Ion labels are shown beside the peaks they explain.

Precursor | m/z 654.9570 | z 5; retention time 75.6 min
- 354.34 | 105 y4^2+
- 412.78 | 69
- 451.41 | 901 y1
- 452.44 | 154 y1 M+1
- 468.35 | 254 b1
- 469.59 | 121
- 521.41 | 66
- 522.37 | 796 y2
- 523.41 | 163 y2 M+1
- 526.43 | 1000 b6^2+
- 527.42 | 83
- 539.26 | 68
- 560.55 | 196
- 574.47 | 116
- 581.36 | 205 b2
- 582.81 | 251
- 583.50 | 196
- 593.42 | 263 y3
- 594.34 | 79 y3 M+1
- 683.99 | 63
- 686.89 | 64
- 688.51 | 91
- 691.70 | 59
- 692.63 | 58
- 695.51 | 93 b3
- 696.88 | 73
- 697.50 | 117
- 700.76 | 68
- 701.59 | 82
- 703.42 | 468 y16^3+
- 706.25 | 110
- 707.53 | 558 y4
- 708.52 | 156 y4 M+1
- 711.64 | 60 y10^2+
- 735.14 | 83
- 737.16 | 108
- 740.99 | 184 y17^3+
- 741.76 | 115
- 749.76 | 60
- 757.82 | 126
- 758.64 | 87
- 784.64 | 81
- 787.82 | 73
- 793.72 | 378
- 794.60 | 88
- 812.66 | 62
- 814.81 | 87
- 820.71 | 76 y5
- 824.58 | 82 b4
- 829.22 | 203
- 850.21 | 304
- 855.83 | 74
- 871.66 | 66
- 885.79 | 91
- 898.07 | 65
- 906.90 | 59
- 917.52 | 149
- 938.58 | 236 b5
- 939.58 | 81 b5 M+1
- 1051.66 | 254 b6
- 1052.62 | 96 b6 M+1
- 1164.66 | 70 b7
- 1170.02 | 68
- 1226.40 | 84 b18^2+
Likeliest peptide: [iTRAQ8plex]-YINENLIINTDELGRDC[Carbamidomethyl]LINAAK[iTRAQ8plex]
ID confidence: 99%
Explained intensity: 59%
Bonds covered: 13 of 22
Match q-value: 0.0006
Residues whose order the peaks leave open: I8-L13, G14-L18

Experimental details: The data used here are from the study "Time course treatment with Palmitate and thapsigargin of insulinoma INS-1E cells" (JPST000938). The biological source of the sample is Rattus rattus. Digested with trypsin. Which instrument and fragmentation? LTQ Orbitrap Velos and CID. MS2 resolution: low (0.5 m/z tolerance).